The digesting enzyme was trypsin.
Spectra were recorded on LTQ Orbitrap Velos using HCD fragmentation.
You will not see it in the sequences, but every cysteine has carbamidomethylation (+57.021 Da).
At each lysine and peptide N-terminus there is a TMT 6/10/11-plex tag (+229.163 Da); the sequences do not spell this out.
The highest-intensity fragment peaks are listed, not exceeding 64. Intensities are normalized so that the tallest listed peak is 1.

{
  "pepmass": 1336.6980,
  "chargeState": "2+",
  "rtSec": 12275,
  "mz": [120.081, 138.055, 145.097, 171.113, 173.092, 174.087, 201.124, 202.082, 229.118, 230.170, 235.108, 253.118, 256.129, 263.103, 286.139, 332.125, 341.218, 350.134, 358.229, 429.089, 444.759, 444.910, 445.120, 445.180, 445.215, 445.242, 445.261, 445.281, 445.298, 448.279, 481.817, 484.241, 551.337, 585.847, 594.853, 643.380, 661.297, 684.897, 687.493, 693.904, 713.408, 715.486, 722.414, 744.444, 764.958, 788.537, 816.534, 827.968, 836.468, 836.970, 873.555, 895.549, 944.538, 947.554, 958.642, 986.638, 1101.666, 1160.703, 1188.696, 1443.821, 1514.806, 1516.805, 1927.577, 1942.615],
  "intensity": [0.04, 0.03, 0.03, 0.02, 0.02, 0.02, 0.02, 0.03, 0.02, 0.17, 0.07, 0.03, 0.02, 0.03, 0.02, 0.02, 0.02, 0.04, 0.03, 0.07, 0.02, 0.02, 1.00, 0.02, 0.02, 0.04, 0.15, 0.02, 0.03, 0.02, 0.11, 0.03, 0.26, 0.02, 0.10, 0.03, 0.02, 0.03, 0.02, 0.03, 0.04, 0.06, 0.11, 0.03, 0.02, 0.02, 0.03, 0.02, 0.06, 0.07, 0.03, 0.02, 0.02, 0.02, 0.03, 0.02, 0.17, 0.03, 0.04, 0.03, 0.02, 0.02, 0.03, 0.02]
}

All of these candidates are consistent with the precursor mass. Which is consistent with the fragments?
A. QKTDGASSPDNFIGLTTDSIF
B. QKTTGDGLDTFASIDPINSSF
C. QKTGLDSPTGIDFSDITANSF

C; QKTGLDSPTGIDFSDITANSF. Ion types: b and y; matched: 3 for A, 4 for B and 11 for C.

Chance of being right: 99%
Annotation: 253.118 y2, 358.229 b1, 715.486 b2, 816.534 b3, 873.555 b4, 986.638 b5, 1101.666 b6, 1188.696 b7, 1443.821 b10, 722.414 b10^2, 836.468 b12^2, 235.108 y2-18, 350.134 y3-17, 713.408 b10-18^2, 687.493 a2, 788.537 a3, 958.642 a5, 1160.703 a7, 256.129 int PTG, 286.139 int GLD, 484.241 int PTGID, 120.081 Imm-F, 230.170 whole tag, 836.970 b12^2 isotope